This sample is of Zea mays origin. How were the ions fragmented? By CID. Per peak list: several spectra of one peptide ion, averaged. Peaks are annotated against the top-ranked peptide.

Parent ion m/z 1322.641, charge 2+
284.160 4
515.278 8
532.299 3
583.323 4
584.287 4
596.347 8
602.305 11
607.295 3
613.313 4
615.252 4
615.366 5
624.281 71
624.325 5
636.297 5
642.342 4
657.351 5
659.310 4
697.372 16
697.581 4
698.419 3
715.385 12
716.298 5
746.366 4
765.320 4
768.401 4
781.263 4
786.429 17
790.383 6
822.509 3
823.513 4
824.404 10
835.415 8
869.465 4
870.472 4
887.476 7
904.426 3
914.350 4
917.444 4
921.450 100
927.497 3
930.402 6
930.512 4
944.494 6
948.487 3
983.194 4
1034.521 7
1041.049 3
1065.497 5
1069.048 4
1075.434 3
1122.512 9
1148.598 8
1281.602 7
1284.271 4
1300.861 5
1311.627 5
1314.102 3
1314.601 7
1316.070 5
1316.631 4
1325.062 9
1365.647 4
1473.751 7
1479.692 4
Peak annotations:
624.281	y5
824.404	y7 +TV
921.450	y8 +P
1034.521	y9 +I
1065.497	y20^2+
1122.512	y21^2+ +N
515.278	b5
602.305	b6 +S
715.385	b7 +I
786.429	b8 +A
887.476	b9 +T
944.494	b10 +G
1148.598	b12 +GF
1479.692	b15 +SED
904.426	y8-17
284.160	b3-18
584.287	b6-18
697.372	b7-18
768.401	b8-18
869.465	b9-18
870.472	b9-17
1314.102	p-17^2+
1314.601	p-17^2+ M+1
Candidate peptides:
* TSLVNSIATGGFSEDMIPTVGFNMR [99%]
Modified residues: none
Theoretical neutral mass: 2643.2673 Da
Bonds covered: 13 of 24
Order not fixed by the main ion series: T1-V4, G11-F12, S13-D15, T19-V20, G21-R25